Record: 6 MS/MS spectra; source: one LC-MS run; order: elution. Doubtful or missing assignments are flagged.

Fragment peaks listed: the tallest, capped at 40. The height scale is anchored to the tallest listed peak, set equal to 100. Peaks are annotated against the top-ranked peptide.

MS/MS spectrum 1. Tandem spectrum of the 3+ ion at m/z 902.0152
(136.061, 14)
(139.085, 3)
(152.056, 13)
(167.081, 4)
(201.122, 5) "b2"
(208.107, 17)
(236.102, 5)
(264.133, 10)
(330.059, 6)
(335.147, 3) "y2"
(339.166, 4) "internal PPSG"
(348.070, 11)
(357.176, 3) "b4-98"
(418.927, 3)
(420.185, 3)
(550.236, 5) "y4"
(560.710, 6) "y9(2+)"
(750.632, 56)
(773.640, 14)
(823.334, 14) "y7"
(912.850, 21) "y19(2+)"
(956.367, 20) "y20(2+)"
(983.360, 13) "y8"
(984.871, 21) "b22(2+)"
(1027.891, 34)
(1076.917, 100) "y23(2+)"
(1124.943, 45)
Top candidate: LSSS[Phospho]PPSGSGGGGGASSSSHC[Carbamidomethyl]SGESQC[Carbamidomethyl]R (65%); alternatively LSS[Phospho]SPPSGSGGGGGASSSSHC[Carbamidomethyl]SGESQC[Carbamidomethyl]R (20%)
Protein's organism: Homo sapiens

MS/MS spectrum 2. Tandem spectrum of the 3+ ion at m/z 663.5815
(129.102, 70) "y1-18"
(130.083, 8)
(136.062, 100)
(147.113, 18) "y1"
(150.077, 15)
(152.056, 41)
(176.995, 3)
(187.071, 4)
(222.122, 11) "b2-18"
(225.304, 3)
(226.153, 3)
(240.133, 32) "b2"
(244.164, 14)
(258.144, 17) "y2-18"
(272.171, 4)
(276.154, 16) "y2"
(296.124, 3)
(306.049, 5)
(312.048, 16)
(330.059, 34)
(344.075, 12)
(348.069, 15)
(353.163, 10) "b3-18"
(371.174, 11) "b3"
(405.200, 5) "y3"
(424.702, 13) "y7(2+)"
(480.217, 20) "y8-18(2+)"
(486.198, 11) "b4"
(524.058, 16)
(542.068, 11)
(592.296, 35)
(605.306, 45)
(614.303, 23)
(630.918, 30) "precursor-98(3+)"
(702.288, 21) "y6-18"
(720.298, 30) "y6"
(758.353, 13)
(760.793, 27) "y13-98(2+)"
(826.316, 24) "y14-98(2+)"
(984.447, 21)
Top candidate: [Gln->pyro-Glu]-QKMDS[Phospho]DEDEKEGEEEK (99%)
Share of listed intensity explained: 45%; Protein's organism: Homo sapiens; Residues the ladder does not order: Q1-K2, S5-E9, E11-E13

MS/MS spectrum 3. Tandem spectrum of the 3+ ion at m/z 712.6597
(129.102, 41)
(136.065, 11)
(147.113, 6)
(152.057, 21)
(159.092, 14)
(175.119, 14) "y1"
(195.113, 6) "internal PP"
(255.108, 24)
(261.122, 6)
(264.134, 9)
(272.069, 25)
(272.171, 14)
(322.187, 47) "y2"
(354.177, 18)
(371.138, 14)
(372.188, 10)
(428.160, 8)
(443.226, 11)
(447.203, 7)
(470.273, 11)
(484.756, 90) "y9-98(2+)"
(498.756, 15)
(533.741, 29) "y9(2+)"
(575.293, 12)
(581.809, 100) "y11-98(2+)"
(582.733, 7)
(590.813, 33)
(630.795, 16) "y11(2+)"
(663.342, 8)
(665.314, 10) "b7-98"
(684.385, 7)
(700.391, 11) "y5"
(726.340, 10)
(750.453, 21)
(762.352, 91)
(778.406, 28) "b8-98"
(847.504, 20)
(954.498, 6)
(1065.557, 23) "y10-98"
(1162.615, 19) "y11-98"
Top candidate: T[Phospho]PKDSPGIPPS[Phospho]AGAHQLFR (60%); alternatively TPKDS[Phospho]PGIPPS[Phospho]AGAHQLFR (30%)
Protein's organism: Homo sapiens

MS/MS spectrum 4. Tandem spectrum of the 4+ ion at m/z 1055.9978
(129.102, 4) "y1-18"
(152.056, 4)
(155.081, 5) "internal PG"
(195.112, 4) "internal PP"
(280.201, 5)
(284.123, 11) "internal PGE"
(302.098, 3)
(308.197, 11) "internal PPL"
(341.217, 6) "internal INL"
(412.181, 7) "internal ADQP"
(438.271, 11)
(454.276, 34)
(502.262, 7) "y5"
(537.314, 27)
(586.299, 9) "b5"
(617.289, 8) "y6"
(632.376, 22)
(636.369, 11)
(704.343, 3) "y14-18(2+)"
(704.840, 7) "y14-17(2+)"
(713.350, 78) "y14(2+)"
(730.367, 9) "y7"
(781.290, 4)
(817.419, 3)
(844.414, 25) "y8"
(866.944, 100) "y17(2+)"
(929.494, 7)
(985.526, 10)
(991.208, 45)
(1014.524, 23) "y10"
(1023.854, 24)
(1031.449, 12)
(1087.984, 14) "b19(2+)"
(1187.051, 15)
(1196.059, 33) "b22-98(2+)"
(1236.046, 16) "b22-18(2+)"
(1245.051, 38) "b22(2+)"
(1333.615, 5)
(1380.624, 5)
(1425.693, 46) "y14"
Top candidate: KNSQQDLNT[Phospho]PDTRPAGLEEADQPPLPGEQGINLDNSGPK (50%); alternatively KNS[Phospho]QQDLNTPDTRPAGLEEADQPPLPGEQGINLDNSGPK (5%)

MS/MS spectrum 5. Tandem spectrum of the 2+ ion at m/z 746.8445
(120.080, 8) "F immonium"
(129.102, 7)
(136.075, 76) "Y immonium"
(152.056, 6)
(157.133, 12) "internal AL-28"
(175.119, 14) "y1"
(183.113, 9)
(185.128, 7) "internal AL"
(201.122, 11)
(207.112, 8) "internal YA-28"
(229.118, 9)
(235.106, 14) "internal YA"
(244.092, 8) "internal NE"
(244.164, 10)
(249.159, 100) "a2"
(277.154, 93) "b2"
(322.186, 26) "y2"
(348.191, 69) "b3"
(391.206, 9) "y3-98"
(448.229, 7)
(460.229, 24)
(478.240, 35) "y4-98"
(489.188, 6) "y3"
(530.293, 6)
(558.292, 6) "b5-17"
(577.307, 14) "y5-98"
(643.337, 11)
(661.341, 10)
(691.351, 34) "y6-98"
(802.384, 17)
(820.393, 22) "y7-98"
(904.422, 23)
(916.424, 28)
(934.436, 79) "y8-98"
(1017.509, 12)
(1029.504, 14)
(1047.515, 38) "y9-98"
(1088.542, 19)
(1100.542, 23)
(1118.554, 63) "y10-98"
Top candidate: IYALNENVSS[Phospho]FR (98%)
Share of listed intensity explained: 75%; Protein's organism: Homo sapiens; Residues the ladder does not order: I1-Y2, L4-S9

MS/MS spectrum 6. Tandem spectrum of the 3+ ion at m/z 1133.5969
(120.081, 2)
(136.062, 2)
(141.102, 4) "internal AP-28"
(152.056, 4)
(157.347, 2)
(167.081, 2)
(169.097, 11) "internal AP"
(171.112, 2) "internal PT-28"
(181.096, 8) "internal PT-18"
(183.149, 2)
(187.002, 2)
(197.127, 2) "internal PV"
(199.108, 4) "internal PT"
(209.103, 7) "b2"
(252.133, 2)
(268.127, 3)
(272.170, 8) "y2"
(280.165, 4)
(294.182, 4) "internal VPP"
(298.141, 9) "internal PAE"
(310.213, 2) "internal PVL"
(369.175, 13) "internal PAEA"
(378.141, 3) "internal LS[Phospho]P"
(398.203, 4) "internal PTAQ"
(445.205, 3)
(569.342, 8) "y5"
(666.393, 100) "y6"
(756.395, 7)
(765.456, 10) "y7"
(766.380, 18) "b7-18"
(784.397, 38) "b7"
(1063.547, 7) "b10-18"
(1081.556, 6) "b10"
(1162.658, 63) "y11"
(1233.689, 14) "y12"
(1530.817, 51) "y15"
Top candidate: HAPTYTIPLSPVLS[Phospho]PTLPAEAPTAQVPPSLPR (75%); alternatively HAPTYTIPLS[Phospho]PVLSPTLPAEAPTAQVPPSLPR (5%); alternatively HAPTYTIPLSPVLSPT[Phospho]LPAEAPTAQVPPSLPR (5%)
Protein's organism: Homo sapiens

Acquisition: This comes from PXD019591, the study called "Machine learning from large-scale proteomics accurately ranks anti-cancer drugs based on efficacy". This one is from Homo sapiens. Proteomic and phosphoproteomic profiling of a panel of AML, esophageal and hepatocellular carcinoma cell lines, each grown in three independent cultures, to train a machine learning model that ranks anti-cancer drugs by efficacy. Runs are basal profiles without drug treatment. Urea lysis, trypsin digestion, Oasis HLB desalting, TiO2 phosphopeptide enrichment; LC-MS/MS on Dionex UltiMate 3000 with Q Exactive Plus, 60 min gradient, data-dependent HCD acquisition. Peptides were generated by digestion with trypsin. Instrument of acquisition: Q Exactive Plus.